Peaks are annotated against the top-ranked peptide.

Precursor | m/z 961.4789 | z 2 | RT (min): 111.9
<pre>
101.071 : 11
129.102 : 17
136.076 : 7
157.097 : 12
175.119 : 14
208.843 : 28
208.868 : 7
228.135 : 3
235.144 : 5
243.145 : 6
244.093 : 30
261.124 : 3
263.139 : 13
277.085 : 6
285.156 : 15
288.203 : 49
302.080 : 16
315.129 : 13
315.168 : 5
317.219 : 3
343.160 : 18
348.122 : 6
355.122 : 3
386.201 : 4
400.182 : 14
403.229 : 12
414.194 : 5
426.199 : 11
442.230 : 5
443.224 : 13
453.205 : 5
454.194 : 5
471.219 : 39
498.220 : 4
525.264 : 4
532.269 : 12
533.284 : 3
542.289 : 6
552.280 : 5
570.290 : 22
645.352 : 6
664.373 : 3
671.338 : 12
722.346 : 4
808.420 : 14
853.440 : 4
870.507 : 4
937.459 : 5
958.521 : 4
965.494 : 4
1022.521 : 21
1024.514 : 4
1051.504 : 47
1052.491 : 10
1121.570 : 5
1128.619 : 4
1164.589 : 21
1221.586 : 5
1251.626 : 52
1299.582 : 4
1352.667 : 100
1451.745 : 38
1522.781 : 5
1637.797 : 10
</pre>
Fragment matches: 175.119: y1; 288.203: y2; 403.229: y3; 532.269: y4; 645.352: y5; 808.420: y6; 937.459: y7; 1051.504: y8; 1164.589: y9; 1251.626: y10; 1352.667: y11; 1451.745: y12; 1522.781: y13; 1637.797: y14; 157.097: b2; 285.156: b3; 400.182: b4; 471.219: b5; 570.290: b6; 671.338: b7; 386.201: y3-NH3; 453.205: b5-H2O; 454.194: b5-NH3; 552.280: b6-H2O; 853.440: b9-H2O; 129.102: a2; 443.224: a5; 228.135: int VQ; 244.093: int QD; 315.129: int QDA; 315.168: int SIN; 343.160: int VQD; 101.071: Q immonium; 136.076: Y immonium
Putative peptide: GVQDAVTSINEYLEDIR, secure, 99%
Modifications: none; Formula: C82H132N22O31; Precursor error: +0.2 ppm; Backbone bonds with an ion: 15 of 16; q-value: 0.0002; Observed mass: 1920.943 Da

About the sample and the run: Sampled organism(s): Arabidopsis thaliana. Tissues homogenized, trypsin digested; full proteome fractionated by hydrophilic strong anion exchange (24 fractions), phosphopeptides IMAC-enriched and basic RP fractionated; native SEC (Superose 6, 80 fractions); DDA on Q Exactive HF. Digested with trypsin. The measurements used Q Exactive HF as the mass spectrometer and HCD for fragmentation.